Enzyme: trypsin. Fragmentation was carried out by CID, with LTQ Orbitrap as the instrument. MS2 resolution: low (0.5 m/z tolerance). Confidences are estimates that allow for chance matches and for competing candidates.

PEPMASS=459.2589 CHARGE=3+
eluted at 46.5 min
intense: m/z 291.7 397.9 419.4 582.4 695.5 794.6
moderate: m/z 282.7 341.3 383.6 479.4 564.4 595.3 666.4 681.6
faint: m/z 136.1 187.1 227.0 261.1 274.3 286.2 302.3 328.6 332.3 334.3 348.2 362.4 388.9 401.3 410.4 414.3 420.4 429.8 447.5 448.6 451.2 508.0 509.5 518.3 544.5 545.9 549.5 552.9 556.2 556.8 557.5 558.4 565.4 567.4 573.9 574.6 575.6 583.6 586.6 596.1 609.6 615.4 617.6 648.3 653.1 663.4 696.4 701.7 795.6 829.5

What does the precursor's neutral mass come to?
Subtract 1.00728 from the m/z and multiply the result by 3: 1374.755 Da.

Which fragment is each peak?
136.1 is imm. Y; 286.2 is b3; 291.7 is b6++ or y6++; 341.3 is y7++; 362.4 is y4; 397.9 is y8++ or b8++; 401.3 is y5-H2O; 414.3 is b4; 419.4 is y5; 420.4 is y5 isotope; 479.4 is b9++; 508.0 is b10++; 545.9 is y11++; 558.4 is b11++; 564.4 is y6-H2O or b6-H2O; 582.4 is y6 or b6; 595.3 is y12++; 653.1 is y13++; 681.6 is y7; 695.5 is b7; 696.4 is b7 isotope; 794.6 is y8 or b8

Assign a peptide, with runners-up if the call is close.
ADVKPALVYGTGGK
ID confidence: 99%

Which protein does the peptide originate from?
BMP family ABC transporter substrate-binding protein (E0H31_12480, A0A8G2MQV7, Rhizobium leguminosarum), residues 21 to 34 (other genes whose proteins hold it: 1).

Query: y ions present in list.
y4, y5, y7, y11, y12 and y13.

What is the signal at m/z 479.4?
At m/z 479.4 the ion is b9++, which denotes the first 9 residues (ADVKPALVY), charge 2+.